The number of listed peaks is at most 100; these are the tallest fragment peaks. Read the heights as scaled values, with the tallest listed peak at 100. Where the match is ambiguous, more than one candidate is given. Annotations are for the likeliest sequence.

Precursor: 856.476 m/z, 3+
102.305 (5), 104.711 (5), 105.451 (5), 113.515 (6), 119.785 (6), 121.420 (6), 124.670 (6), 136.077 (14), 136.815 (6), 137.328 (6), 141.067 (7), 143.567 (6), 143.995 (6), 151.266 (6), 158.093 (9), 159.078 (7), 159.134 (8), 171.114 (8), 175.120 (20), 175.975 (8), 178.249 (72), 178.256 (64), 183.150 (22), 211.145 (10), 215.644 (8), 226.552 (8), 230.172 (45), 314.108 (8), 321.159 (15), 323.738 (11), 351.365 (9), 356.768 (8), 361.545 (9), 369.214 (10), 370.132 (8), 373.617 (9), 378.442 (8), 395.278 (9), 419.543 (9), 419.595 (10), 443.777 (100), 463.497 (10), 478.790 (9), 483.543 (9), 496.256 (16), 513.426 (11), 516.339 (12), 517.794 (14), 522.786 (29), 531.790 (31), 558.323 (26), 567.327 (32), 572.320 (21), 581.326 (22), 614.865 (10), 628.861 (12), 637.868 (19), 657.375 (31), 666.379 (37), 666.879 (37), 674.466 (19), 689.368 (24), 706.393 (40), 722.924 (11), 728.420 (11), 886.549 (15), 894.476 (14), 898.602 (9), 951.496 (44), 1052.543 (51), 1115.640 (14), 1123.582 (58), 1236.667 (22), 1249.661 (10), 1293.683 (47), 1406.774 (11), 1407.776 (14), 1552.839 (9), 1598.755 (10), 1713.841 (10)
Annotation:
175.120  y1
496.256  y4
706.393  y6
894.476  y8
951.496  y9
1052.543  y10
1123.582  y11
1236.667  y12
1293.683  y13
1406.774  y14
674.466  b2
531.790  b5++
581.326  b6++
637.868  b7++
666.379  b8++
722.924  b9++
158.093  y1-NH3
321.159  y2-NH3
689.368  y6-NH3
522.786  b5-H2O++
572.320  b6-H2O++
628.861  b7-H2O++
657.375  b8-H2O++
141.067  TG-H2O internal
159.078  TG internal
171.114  LG internal
183.150  PI-CO internal
211.145  PI internal
369.214  TPIG internal
136.077  imm. Y
230.172  cleaved tag
666.879  b8++ isotope
1407.776  y14 isotope
Peptide call: [+229.1629]-SK[+229.1629]P[+15.9949]DC[+57.0215]VLGLATGSTPIGTYR (50%)
Measured neutral mass: 2566.406 Da

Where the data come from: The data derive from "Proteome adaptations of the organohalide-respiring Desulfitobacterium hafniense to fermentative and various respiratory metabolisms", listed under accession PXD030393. The sample comes from Desulfitobacterium hafniense DCB-2. Recorded for this sample: strain: DCB-2; material: cells; extract: OFF-Gel peptide fraction; fraction: 11. Digestion of the proteins employed trypsin. Mass spectrometer: Orbitrap Fusion Lumos. Fragmentation method: HCD.